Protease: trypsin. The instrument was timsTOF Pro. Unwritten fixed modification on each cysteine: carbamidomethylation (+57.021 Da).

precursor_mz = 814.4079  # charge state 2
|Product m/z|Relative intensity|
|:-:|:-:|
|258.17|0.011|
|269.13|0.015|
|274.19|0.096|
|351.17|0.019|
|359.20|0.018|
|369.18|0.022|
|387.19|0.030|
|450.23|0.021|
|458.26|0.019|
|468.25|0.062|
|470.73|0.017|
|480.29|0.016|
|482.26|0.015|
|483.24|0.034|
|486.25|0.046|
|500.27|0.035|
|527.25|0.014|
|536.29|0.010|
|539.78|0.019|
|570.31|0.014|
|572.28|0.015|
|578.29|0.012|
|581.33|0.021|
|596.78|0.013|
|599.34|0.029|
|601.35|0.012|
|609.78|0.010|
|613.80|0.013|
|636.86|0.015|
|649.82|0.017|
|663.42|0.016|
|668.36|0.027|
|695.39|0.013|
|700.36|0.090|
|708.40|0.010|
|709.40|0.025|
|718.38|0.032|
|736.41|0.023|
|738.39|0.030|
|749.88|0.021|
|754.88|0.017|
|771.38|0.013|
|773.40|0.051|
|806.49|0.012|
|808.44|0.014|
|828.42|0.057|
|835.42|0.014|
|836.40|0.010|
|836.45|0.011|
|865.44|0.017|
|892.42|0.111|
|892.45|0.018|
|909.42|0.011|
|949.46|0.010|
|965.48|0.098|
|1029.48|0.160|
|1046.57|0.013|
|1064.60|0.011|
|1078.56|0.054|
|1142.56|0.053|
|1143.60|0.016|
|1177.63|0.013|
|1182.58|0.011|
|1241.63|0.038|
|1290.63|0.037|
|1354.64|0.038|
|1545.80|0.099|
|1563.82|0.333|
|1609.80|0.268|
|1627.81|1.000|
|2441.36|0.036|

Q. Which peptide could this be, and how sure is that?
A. {"EVGTVIHGEM[Oxidation]IGDVR": "99%"}

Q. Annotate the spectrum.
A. 274.19 [y2 +VR], 892.42 [y8], 1029.48 [y9 +H], 1142.56 [y10 +I], 1241.63 [y11 +V], 700.36 [y13^2 +GT], 749.88 [y14^2 +V], 387.19 [b4], 486.25 [b5 +V], 599.34 [b6 +I], 736.41 [b7 +H], 1182.58 [b11], 1354.64 [b13 +GD], 828.42 [y8-64], 965.48 [y9-64], 1078.56 [y10-64], 1177.63 [y11-64], 668.36 [y13-64^2], 369.18 [b4-18], 468.25 [b5-18], 581.33 [b6-18], 718.38 [b7-18], 1290.63 [b13-64], 359.20 [a4], 458.26 [a5], 1627.81 [precursor]

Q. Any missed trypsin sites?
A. None present.

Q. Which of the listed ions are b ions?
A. b4, b5, b6, b7, b11 and b13.